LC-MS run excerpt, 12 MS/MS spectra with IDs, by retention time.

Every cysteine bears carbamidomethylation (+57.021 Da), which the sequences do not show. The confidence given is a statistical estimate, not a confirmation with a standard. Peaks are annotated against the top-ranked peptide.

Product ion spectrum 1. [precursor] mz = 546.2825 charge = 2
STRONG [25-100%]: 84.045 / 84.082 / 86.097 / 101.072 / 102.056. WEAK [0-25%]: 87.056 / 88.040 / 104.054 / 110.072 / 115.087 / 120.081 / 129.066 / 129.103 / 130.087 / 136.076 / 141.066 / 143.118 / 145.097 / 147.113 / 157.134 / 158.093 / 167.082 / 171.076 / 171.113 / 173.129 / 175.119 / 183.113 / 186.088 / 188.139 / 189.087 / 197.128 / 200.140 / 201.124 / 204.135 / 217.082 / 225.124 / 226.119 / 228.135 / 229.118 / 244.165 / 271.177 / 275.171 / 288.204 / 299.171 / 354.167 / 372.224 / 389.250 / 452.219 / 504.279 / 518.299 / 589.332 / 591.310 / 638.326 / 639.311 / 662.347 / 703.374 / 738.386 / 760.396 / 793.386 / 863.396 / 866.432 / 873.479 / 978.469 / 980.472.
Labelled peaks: imm. L/I (86.097), imm. Q (101.072), imm. E-H2O (84.045), imm. E (102.056), y1 (175.119), y6 (662.347), y7 (793.386), y5 (591.310), b3 (299.171), y2 (288.204), y9 (978.469), b2 (171.113), y8-H2O(2+) (452.219), y1-NH3 (158.093), y4 (504.279), imm. M (104.054), a2 (143.118), a3 (271.177)
Sequence: LGQMASSELR (0.99)

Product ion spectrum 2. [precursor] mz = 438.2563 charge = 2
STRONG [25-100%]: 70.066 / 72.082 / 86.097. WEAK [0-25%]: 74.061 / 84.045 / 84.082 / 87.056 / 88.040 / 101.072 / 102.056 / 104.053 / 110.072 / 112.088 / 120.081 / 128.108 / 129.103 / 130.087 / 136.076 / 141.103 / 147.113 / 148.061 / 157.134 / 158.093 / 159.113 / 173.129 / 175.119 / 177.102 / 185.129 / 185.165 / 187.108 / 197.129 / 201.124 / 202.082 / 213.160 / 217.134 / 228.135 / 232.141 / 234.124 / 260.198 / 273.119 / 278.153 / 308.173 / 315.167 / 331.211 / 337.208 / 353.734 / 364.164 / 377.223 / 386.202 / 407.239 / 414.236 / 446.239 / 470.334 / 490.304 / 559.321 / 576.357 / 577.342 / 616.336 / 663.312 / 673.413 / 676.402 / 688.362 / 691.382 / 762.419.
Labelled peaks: imm. L/I (86.097), imm. V (72.082), a2 (157.134), y1 (147.113), y1-H2O (129.103), imm. K-NH3 (84.082), LV-CO internal (185.165), y1-NH3 (130.087), y6 (691.382), b2 (185.129), SNL internal (315.167), y7 (762.419), y2 (278.153), SN internal (202.082), imm. N (87.056), LV internal (213.160), y3 (377.223), ASN internal (273.119), SNLV internal (414.236), b4 (386.202), imm. M (104.053), y4 (490.304), NL internal (228.135)
Sequence: LASNLVMK (0.99)

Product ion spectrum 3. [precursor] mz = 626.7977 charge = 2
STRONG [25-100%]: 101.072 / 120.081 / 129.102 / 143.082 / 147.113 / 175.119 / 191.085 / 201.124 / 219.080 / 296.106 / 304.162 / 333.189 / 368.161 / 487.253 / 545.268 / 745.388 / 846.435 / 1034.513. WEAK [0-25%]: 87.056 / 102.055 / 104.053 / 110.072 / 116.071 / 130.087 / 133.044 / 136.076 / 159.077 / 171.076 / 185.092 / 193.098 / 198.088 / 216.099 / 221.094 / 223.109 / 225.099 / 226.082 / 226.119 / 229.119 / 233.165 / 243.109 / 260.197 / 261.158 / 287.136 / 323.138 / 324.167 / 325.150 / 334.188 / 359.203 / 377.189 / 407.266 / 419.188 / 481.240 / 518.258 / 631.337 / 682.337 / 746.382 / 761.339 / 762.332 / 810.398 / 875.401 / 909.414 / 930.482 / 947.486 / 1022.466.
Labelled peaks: a2 (191.085), y2 (304.162), y9 (1034.513), y1 (175.119), b2 (219.080), y7 (846.435), y6 (745.388), y8 (947.486), y4 (518.258), imm. E (102.055), imm. M (104.053), y3 (419.188), imm. N (87.056), y2-NH3 (287.136), y5 (631.337)
Sequence: SMSTTNLVDER (0.99)

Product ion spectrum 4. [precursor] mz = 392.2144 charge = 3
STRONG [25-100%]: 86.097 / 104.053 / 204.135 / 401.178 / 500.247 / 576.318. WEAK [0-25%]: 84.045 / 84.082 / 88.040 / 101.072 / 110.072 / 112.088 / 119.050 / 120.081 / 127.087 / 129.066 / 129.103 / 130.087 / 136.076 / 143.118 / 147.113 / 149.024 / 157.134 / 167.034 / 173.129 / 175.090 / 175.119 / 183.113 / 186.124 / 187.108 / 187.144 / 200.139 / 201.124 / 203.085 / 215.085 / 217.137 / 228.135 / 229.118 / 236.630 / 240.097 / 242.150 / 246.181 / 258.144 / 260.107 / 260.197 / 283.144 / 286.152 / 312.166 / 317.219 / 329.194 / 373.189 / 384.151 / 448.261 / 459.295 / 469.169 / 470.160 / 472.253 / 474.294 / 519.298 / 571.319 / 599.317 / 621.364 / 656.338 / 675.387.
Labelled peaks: b3 (401.178), b4 (500.247), imm. L/I (86.097), y6 (576.318), imm. M (104.053), y2 (204.135), y3 (317.219), y1-H2O (129.103), y1 (147.113), GAM internal (260.107), imm. K-NH3 (84.082), y4 (448.261), y1-NH3 (130.087), GA-CO internal (101.072), y2-H2O (186.124), a4 (472.253), b6 (656.338), y5 (519.298), imm. E-H2O (84.045), GA internal (129.066), b2 (286.152), b5 (599.317), VGA internal (228.135), GAML internal (373.189), b3-NH3 (384.151), y7 (675.387), a5 (571.319), imm. R-NH3 (112.088), imm. D (88.040), AM-CO internal (175.090), AM internal (203.085), y2-NH3 (187.108)
Sequence: REDVVGAMLGK (0.99)

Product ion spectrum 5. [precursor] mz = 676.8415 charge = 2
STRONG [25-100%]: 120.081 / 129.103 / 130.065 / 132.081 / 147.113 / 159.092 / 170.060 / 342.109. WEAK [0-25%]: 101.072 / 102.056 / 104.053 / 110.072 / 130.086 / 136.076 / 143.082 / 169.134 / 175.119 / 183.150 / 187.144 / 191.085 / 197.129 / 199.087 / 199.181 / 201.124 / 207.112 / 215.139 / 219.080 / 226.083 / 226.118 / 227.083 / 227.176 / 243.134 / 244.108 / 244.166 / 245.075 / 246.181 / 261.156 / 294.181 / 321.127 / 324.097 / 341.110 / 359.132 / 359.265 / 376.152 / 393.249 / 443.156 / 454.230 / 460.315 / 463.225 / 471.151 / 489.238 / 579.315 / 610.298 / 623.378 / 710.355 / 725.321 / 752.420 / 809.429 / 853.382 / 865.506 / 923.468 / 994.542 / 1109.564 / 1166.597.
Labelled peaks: imm. W (159.092), y1 (147.113), y1-H2O (129.103), imm. Y (136.076), y1-NH3 (130.086), y6 (752.420), y2 (246.181), imm. E (102.056), y10 (1166.597), y5 (623.378), y7 (865.506), y4 (460.315), y9 (1109.564), b3 (359.132), y3 (359.265), b2 (244.108), y8 (994.542)
Sequence: WGDEIEYTIVK (0.99)
Looks chimeric with: ENDANVMADVFK (2+), giving y2 (294.181), y3 (393.249), y5 (579.315), y6 (710.355), y7 (809.429), y8 (923.468)

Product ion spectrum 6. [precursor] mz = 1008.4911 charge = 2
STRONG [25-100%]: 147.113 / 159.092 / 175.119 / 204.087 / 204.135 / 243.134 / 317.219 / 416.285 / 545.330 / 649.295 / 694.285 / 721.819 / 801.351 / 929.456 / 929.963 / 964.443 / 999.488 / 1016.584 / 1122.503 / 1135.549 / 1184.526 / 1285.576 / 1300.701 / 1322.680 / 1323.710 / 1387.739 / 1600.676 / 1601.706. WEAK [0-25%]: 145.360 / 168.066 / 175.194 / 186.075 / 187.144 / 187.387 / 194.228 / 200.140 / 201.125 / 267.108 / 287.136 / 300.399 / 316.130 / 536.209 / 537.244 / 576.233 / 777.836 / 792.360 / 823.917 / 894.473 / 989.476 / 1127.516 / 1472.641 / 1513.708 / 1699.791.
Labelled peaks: y16(2+) M+1 (929.963), y2 (204.135), y3 (317.219), y16(2+) (929.456), imm. W (159.092), y5 (545.330), b11 (1122.503), b14 (1600.676), b7 (694.285), y4 (416.285), b12 (1285.576), PDGHEL internal (649.295), EL internal (243.134), y11 (1322.680), y1 (147.113), parent-H2O(2+) (999.488), b10-H2O (989.476), b15 (1699.791), TV internal (201.125), y7 (894.473), HE internal (267.108), PDGHE internal (536.209), WE internal (316.130)
Sequence: SAPDGHELTVDYWEVIGK (0.99)

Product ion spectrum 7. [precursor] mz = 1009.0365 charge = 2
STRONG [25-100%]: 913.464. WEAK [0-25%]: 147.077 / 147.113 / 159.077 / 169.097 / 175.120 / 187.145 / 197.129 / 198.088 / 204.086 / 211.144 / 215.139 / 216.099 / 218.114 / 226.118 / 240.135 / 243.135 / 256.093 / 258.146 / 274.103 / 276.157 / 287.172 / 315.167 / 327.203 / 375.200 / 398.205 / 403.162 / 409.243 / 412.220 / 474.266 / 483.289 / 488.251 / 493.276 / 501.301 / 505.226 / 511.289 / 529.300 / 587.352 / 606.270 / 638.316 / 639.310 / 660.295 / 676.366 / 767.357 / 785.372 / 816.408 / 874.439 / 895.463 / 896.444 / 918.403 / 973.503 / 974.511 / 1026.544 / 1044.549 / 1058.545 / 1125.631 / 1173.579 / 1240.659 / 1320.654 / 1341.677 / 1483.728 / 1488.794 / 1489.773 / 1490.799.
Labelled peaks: y8 (913.464), GTGV internal (315.167), a2 (187.145), y7 (816.408), y5 (606.270), y9 (1026.544), b2 (215.139), y8-NH3 (896.444), PPLTND internal (638.316), y12 (1341.677), b6-H2O (511.289), y8-H2O (895.463), y11 (1240.659), y4 (505.226), y1 (147.113), b2-H2O (197.129), y2-H2O (258.146), a6 (501.301), PPLT internal (409.243), b5-H2O (412.220), TN-H2O internal (198.088), y10 (1125.631), GT internal (159.077), b9-H2O (874.439), b10-H2O M+1 (974.511), LP internal (211.144), TN internal (216.099), b10-H2O (973.503), b7 (676.366), b6 (529.300), y2 (276.157)
Sequence: TIGTGVFTDVLPPLTNDEK (0.90)

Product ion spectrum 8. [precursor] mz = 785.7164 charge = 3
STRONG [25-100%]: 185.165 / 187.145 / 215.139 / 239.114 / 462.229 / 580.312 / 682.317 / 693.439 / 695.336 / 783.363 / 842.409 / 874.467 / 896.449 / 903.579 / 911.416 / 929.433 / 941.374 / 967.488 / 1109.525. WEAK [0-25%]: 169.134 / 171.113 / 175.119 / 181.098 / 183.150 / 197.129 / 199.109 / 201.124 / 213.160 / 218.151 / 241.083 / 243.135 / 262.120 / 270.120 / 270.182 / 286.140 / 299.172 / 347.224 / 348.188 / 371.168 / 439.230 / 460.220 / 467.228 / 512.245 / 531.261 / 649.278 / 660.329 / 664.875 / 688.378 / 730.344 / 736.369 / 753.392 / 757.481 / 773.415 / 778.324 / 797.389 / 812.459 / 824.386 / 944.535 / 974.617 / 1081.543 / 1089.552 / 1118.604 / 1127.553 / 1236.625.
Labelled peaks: y8 (783.363), b8 (929.433), y7 (682.317), b6 (695.336), y9 (896.449), b8-H2O (911.416), b7 (842.409), b2 (239.114), IT internal (215.139), IT-CO internal (187.145), y21(2+) (1109.525), y5 (462.229), y10 (967.488), b5 (580.312), PT-CO internal (171.113), PTFN internal (460.220), PTFNA internal (531.261), y11 (1081.543), IT-H2O internal (197.129), b13(2+) (730.344), SPT internal (286.140), PT internal (199.109), y4 (348.188), b10 (1127.553), PT-H2O internal (181.098), b7-H2O (824.386), a4 (439.230), b4 (467.228), FN internal (262.120), NAI internal (299.172)
Sequence: HTDILDFSPTFNAITGYNGSGK (0.99)

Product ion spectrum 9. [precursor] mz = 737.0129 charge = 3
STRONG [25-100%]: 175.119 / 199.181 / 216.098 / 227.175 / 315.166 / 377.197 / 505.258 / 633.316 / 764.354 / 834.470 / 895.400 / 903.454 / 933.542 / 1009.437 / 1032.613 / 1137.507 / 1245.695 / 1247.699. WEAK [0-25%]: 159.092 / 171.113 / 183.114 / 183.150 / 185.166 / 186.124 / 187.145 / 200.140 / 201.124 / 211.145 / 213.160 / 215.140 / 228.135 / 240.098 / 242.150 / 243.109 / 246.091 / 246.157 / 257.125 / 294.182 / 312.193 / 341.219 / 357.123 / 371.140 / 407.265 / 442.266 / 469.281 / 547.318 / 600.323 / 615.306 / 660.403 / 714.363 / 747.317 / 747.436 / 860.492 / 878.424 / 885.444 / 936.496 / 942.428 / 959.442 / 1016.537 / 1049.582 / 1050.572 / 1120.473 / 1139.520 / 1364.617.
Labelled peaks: y6 (764.354), y8 (1009.437), y5 (633.316), y1 (175.119), y7 (895.400), y9 (1137.507), y3 (377.197), y4 (505.258), a2 (185.166), b10 (959.442), y2 (246.157), GGL internal (228.135), b2 (213.160), y9-NH3 (1120.473), b3 (341.219), b4 (469.281), b10-NH3 (942.428), b7 (714.363), y12 (1364.617), MGG internal (246.091), y6-NH3 (747.317), b5 (600.323)
Sequence: VLQQMGGMGGLQNMMQQMAR (0.99)

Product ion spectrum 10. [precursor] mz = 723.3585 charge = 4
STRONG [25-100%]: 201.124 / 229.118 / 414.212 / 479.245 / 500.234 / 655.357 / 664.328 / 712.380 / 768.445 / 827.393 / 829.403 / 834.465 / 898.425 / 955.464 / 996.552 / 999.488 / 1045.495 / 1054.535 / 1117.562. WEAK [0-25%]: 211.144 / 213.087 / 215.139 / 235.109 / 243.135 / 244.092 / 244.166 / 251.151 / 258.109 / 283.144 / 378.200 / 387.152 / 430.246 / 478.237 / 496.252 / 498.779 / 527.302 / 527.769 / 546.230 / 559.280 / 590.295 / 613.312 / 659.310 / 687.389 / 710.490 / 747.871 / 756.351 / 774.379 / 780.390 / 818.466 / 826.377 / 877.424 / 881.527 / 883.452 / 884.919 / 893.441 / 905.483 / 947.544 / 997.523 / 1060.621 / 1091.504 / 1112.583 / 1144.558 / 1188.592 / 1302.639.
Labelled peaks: y7 (664.328), y8 (827.393), b9 (955.464), y10 (1045.495), b10 (1054.535), y9 (898.425), b5 (500.234), y5 (479.245), b7 (712.380), YHI internal (414.212), b6 (613.312), b9(2+) (478.237), y11 (1144.558), y4 (378.200), b10(2+) (527.769), y13 (1302.639)
Sequence: GAAYHIVQDVLSGYNGTVFAYGQTSSGK (0.90)

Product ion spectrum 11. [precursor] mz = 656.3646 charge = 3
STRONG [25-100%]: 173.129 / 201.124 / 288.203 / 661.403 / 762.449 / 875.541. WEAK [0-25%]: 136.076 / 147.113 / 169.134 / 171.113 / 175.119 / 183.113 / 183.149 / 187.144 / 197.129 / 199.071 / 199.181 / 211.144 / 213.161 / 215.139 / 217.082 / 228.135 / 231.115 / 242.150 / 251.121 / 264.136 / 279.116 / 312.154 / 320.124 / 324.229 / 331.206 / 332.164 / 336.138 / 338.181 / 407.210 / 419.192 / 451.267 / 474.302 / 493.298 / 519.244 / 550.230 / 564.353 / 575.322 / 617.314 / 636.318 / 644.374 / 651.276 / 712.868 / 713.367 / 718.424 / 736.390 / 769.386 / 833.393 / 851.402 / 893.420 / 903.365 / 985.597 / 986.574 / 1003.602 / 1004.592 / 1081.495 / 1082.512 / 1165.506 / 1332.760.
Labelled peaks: y5 (661.403), a2 (173.129), b2 (201.124), y6 (762.449), y7 (875.541), y1 (175.119), imm. Y (136.076), y8 (1003.602), y3 (451.267), y5(2+) (331.206), MF-CO internal (251.121), TL-CO internal (187.144), y4 (564.353), PL-CO internal (183.149), y8-NH3 (986.574), PL internal (211.144), MFG internal (336.138), MF internal (279.116), TL internal (215.139), b3 (332.164), LQ internal (242.150), b8 (851.402), y11 (1332.760), PLL internal (324.229), FGVD internal (419.192), TL-H2O internal (197.129), b6-H2O (617.314), VM internal (231.115), DT internal (217.082), b2-H2O (183.113), y8-H2O(2+) (493.298), y8-H2O (985.597), y5-NH3 (644.374), b8-H2O (833.393), y2 (338.181), DT-H2O internal (199.071)
Sequence: TVMFGVDTLQLTPLLYR (0.99)

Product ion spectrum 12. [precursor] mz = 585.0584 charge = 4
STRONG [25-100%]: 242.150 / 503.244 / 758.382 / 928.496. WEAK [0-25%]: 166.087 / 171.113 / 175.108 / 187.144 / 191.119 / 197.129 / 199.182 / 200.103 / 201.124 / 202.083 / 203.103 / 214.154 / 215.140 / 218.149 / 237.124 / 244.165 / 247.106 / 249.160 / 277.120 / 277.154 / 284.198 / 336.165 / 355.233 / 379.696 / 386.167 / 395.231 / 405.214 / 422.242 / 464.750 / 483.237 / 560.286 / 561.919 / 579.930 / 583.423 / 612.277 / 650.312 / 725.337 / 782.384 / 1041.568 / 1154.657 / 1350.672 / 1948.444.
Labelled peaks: y6 (758.382), y8 (928.496), LQ internal (242.150), b5 (503.244), y6(2+) (379.696), y9 (1041.568), y4 (560.286), y10 (1154.657), LLG internal (284.198), b4-H2O (386.167), PTH internal (336.165), a2 (175.108), LQL internal (355.233), PTHFE internal (612.277), SN internal (202.083), YL-CO internal (249.160), FE internal (277.120), LQ-CO internal (214.154), PTHF internal (483.237), b6 (650.312), b2 (203.103), LG internal (171.113), y3-H2O (405.214), y8(2+) (464.750), YL internal (277.154)
Sequence: TTSNVFEYLQLLGLPTHFEK (0.90)

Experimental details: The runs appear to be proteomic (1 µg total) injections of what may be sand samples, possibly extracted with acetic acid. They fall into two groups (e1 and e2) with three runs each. Proteins were subjected to digestion with trypsin. Fragmentation was carried out by HCD.